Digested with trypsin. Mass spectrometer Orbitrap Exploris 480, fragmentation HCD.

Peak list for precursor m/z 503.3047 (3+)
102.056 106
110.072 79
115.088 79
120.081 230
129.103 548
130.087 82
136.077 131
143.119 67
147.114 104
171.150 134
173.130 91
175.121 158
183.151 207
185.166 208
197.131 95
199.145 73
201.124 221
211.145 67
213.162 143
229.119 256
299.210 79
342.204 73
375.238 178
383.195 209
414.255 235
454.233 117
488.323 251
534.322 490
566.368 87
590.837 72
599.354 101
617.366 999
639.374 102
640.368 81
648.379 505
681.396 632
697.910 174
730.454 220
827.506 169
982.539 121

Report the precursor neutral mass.
A neutral mass of 1506.892 Da follows from (m/z − 1.00728) × 3.

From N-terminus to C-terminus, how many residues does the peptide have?
14 residues long.

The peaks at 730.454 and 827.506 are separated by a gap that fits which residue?
It works out to 97.052, which fits proline (P) (residue mass 97.053).

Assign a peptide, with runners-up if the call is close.
KVAPLGDPIEITVR - high, 99%

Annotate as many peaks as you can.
{"E immonium": 102.056, "int TV-CO": 173.130, "y(1)": 175.121, "int TV": 201.124, "b(2)-NH3": 211.145, "b(3)": 299.210, "y(3)": 375.238, "int PLGD": 383.195, "y(7)²⁺": 414.255, "y(4)": 488.323, "b(6)": 566.368, "y(5)-H2O": 599.354, "y(5)": 617.366, "b(7)": 681.396, "y(6)": 730.454, "y(7)": 827.506}

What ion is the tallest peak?
mz=617.366; ion=y(5); description=the last 5 residues (EITVR), charge 1+